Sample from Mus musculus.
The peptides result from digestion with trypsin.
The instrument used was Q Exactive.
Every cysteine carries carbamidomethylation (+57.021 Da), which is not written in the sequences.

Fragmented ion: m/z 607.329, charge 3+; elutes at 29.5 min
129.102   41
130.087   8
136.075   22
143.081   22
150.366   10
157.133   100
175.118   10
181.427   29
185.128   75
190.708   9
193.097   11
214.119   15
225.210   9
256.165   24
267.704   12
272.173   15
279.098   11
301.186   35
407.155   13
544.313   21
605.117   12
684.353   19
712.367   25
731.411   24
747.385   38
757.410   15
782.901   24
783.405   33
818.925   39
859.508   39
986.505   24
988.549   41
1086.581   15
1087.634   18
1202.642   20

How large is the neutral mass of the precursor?
1818.965 Da = 3 × (m/z − 1.00728).

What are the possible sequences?
ALAAAGYDVEKNNSRIK
Probability correct: 0.99

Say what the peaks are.
157.133 is a2, 185.128 is b2, 129.102 is y1-H2O, 988.549 is y8, 859.508 is y7, 747.385 is y13 2+, 783.405 is y14 2+ isotope, 782.901 is y14 2+, 731.411 is y6, 256.165 is b3, 143.081 is internal-AA, 136.075 is Y immonium, 544.313 is y9 2+, 1202.642 is y10, 214.119 is internal-AAA, 407.155 is internal-AGYD, 279.098 is internal-YD, 130.087 is y1-NH3

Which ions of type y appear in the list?
y6, y7, y8, y9, y10, y13 and y14.